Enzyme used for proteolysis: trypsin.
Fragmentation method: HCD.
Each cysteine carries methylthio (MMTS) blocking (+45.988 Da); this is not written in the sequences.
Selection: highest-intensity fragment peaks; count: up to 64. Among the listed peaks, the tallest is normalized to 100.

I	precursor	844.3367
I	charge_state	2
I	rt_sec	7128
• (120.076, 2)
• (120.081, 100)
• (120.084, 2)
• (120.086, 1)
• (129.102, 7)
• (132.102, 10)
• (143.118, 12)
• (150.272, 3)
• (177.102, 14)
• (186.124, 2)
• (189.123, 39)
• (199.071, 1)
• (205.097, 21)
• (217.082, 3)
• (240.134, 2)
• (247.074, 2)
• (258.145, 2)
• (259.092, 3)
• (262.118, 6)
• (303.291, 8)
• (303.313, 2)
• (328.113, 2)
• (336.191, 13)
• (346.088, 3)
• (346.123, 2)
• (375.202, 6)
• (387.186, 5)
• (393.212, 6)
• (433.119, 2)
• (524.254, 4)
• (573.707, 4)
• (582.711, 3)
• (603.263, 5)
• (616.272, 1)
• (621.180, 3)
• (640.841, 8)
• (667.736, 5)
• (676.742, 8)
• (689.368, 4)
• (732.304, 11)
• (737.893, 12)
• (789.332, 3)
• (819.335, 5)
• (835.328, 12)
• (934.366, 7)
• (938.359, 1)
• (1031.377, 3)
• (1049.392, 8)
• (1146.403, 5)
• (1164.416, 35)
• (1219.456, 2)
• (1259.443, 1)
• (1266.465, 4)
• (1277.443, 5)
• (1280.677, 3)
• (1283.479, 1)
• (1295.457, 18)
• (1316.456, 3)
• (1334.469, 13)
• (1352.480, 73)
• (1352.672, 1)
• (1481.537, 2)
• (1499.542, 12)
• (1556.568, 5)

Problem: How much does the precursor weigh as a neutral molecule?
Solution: The expression (m/z − 1.00728) × 2 evaluates to 1686.659 Da.

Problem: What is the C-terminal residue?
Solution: The residue is leucine or isoleucine (L/I).

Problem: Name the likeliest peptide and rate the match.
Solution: KEESEESDDDMGFGL
Reliability: 99%

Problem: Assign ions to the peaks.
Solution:
y1: 132.102
y2: 189.123
y3: 336.191
y4: 393.212
y5: 524.254
b2: 258.145
b3: 387.186
b5: 603.263
b6: 732.304
b7: 819.335
b8: 934.366
b9: 1049.392
b10: 1164.416
b10++: 582.711
b11: 1295.457
b12: 1352.480
b12++: 676.742
b13: 1499.542
b14: 1556.568
y4-H2O: 375.202
y9-H2O: 938.359
y12-H2O: 1283.479
b2-H2O: 240.134
b9-H2O: 1031.377
b10-H2O: 1146.403
b10-H2O++: 573.707
b11-H2O: 1277.443
b12-H2O: 1334.469
b12-H2O++: 667.736
b13-H2O: 1481.537
prec-H2O++: 835.328
int GF-CO: 177.102
int ES-H2O: 199.071
int GF: 205.097
int ES: 217.082
int DM: 247.074
int EE: 259.092
int GFG: 262.118
int EES-H2O: 328.113
int DDD: 346.088
int EES: 346.123
int SDDD: 433.119
Imm-F: 120.081

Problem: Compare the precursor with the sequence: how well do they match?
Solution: The theoretical value, m/z 844.3356, yields a relative error of +1.3 ppm.